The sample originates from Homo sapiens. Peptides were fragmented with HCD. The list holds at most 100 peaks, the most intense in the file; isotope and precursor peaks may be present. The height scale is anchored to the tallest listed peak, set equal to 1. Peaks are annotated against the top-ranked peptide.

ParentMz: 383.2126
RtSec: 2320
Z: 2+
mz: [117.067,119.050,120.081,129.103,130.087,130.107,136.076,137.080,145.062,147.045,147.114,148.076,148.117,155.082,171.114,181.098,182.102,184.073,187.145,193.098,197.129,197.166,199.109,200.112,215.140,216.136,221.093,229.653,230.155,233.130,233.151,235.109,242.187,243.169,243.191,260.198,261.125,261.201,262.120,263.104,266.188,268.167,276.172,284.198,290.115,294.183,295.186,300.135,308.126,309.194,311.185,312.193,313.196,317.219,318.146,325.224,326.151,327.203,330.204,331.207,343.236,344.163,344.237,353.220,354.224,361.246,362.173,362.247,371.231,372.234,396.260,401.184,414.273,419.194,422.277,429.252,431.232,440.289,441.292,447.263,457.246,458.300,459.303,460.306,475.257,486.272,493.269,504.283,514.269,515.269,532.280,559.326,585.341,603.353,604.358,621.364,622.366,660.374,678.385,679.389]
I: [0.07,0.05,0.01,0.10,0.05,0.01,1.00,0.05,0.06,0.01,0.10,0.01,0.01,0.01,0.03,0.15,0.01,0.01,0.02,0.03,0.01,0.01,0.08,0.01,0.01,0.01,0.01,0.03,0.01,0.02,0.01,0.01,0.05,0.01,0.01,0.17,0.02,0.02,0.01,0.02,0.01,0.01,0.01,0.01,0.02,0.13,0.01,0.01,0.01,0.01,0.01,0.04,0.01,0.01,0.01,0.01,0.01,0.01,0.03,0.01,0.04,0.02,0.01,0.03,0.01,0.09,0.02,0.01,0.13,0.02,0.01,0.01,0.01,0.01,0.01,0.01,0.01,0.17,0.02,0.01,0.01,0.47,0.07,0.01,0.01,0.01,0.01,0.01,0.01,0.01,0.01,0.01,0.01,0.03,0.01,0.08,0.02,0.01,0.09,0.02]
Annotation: 147.114 -> y1 +K; 260.198 -> y2 +I; 361.246 -> y3 +T; 458.300 -> y4 +P; 229.653 -> y4^2+; 621.364 -> y5 +Y; 311.185 -> y5^2+; 678.385 -> y6 +G; 145.062 -> b2 +SG; 308.126 -> b3 +Y; 129.103 -> y1-H2O; 130.087 -> y1-NH3; 242.187 -> y2-H2O; 243.169 -> y2-NH3; 343.236 -> y3-H2O; 440.289 -> y4-H2O; 603.353 -> y5-H2O; 660.374 -> y6-H2O; 290.115 -> b3-H2O; 117.067 -> a2; 171.114 -> internal-PT-CO; 181.098 -> internal-PT-H2O; 187.145 -> internal-TI-CO; 193.098 -> internal-GY-CO; 197.129 -> internal-TI-H2O; 199.109 -> internal-PT; 215.140 -> internal-TI; 221.093 -> internal-GY; 233.130 -> internal-YP-CO; 261.125 -> internal-YP; 294.183 -> internal-PTI-H2O; 312.193 -> internal-PTI; 318.146 -> internal-GYP; 344.163 -> internal-YPT-H2O; 362.173 -> internal-YPT; 419.194 -> internal-GYPT; 475.257 -> internal-YPTI; 136.076 -> Imm-Y; 130.107 -> y1-H2O iso1; 137.080 -> Imm-Y iso1; 148.117 -> y1 iso1; 182.102 -> internal-PT-H2O iso1; 200.112 -> internal-PT iso1; 230.155 -> y4^2+ iso1; 243.191 -> y2-H2O iso1; 261.201 -> y2 iso1; 295.186 -> internal-PTI-H2O iso1; 313.196 -> internal-PTI iso1; 344.237 -> y3-H2O iso1; 362.247 -> y3 iso1; 441.292 -> y4-H2O iso1; 459.303 -> y4 iso1; 460.306 -> y4 iso2; 604.358 -> y5-H2O iso1; 622.366 -> y5 iso1; 679.389 -> y6 iso1
Likeliest peptide: SGYPTIK
ID confidence: 0.50
Alternatives: SGYPTLK - 0.50